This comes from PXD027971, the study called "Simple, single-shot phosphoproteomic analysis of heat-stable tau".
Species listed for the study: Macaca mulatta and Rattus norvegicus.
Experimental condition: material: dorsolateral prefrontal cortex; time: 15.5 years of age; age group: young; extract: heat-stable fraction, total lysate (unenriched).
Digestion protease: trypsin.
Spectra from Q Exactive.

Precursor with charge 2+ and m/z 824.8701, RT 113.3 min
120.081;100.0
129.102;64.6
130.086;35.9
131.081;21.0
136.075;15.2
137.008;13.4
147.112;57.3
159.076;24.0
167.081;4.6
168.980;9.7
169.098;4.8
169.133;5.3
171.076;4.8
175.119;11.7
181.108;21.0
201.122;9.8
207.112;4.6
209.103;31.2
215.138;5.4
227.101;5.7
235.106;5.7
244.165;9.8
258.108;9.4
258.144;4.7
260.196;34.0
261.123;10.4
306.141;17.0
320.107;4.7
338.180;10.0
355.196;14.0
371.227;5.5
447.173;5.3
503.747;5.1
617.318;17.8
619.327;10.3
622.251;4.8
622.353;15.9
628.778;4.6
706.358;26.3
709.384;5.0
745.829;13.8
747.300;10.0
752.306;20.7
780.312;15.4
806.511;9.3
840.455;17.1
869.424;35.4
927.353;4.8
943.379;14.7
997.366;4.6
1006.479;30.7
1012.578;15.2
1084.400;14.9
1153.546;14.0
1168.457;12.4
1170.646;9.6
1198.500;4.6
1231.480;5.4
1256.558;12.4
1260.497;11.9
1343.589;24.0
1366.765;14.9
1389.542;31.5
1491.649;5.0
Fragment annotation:
120.081 → imm(F)
129.102 → y1-H2O
130.086 → y1-NH3
131.081 → a2
136.075 → imm(Y)
147.112 → y1
159.076 → b2
207.112 → int. FS-CO
235.106 → int. FS
260.196 → y2
306.141 → b3
371.227 → y3-H2O
447.173 → int. STEE
503.747 → y8²⁺
619.327 → y5
628.778 → y10²⁺
706.358 → y6
745.829 → y12²⁺
780.312 → b7
869.424 → y7
943.379 → b8
1006.479 → y8
1153.546 → y9
1256.558 → y10
1260.497 → b11
1343.589 → y11
1389.542 → b12
Shortlist:
* SAFSCFHYSTEEIK, 99%
Modifications: none
Error: +1.1 ppm
Matched intensity: 63%
Measured neutral mass: 1647.726 Da